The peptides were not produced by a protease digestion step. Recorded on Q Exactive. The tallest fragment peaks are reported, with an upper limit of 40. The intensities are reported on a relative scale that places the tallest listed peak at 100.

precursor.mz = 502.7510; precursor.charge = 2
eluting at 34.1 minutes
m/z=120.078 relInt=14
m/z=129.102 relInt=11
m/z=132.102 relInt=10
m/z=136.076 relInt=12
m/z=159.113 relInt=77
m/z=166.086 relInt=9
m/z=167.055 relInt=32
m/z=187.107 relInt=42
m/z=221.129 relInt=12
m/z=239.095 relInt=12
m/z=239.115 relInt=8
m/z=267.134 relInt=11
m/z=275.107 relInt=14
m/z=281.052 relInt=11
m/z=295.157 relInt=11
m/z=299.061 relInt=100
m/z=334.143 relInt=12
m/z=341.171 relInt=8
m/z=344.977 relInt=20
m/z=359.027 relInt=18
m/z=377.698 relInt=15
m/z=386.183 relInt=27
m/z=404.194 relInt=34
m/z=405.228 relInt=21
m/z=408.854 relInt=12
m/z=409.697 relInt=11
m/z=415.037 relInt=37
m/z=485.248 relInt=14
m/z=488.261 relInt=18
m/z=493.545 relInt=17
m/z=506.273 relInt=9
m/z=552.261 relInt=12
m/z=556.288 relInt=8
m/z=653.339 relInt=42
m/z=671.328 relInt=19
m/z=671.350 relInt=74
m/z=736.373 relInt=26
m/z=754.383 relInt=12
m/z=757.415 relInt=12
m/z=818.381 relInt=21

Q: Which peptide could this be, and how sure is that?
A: SVM(ox)PAVHTF
Match confidence: firm, 99%
Other possibilities: none close

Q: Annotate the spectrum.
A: y1+ at 166.086, y2+ at 267.134, y3+ at 404.194, y6+ at 671.350, y7+ at 818.381, y7++ at 409.697, b2+ at 187.107, b3+ at 334.143, y3-H2O+ at 386.183, y4-H2O+ at 485.248, y5-H2O+ at 556.288, y6-H2O+ at 653.339, y7-CH4SO+ at 754.383, y7-CH4SO++ at 377.698, a2+ at 159.113, HT internal at 239.115, PAVHT internal at 506.273

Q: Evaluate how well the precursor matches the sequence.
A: Theoretical m/z = 502.7471, thus error = +7.7 ppm.

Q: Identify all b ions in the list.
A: b2 and b3.

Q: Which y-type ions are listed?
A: y1, y2, y3, y6 and y7.